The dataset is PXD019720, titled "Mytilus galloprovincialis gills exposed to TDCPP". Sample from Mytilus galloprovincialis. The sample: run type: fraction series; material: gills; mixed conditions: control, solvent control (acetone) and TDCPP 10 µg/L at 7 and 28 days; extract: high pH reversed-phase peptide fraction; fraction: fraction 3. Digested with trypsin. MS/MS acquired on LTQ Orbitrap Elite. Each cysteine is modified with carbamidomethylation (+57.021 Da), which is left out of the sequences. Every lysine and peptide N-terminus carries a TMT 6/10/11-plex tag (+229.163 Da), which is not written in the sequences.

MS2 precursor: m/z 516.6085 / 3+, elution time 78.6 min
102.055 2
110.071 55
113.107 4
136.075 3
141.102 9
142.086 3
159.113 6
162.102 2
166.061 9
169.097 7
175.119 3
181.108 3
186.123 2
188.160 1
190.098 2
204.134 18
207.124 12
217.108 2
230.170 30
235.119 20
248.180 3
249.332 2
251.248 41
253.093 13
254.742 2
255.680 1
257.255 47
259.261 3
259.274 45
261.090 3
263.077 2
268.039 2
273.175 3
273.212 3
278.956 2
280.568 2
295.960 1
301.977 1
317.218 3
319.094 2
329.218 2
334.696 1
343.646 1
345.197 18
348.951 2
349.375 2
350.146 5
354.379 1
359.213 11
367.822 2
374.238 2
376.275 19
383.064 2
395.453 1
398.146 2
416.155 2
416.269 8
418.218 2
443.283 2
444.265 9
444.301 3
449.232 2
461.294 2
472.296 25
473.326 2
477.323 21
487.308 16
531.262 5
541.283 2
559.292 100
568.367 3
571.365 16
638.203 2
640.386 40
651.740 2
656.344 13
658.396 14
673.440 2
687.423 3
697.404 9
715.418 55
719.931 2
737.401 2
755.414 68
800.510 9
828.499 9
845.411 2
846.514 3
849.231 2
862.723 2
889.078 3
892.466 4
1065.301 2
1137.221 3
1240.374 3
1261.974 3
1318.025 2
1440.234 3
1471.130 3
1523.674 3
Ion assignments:
  376.275 y1
  477.323 y2
  640.386 y3
  755.414 y4
  892.466 y5
  345.197 b1
  444.265 b2
  559.292 b3
  656.344 b4
  737.401 y4-H2O
  541.283 b3-H2O
  416.269 a2
  350.146 DPH internal
  416.155 HDY internal
  110.071 Imm-H
  136.075 Imm-Y
  230.170 tag ion
Assignment: DVDPHDYTK (0.99)
Theoretical neutral mass: 1546.8033 Da
Precursor mass error: +0.2 ppm
Share of listed intensity explained: 43%
Bond coverage: 8 of 8
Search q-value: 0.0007
Precursor neutral mass: 1546.804 Da
Order not fixed by the main ion series: none